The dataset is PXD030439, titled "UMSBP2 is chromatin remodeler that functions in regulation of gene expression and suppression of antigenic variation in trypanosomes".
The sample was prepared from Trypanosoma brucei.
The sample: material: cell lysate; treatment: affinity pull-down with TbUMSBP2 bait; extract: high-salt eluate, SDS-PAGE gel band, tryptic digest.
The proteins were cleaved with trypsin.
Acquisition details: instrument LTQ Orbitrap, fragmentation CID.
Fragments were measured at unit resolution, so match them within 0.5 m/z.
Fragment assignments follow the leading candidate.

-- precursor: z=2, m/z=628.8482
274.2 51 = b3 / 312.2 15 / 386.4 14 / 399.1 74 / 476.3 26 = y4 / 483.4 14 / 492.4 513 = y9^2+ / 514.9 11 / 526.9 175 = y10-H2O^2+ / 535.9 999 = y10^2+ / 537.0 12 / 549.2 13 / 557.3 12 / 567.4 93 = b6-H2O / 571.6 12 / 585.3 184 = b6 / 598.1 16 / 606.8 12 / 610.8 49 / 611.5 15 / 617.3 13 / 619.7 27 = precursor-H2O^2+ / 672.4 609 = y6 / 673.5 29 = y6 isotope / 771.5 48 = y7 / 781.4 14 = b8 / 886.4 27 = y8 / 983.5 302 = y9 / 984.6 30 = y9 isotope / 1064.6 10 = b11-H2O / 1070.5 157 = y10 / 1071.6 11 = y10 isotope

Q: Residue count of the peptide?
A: 12 residues in total.

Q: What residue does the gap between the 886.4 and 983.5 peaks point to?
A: The spacing comes out at 97.1. That corresponds to proline (P), residue mass 97.1.

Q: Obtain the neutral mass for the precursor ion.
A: 1255.682 Da, found by subtracting 1.00728 from the m/z and multiplying the difference by 2.

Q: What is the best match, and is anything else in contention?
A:
1. SVSPDVPVSTIR: 99%

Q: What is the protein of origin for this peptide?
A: Inosine-5'-monophosphate dehydrogenase (P50098), residues 116 to 127.

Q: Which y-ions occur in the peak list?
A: y4, y6, y7, y8, y9 and y10.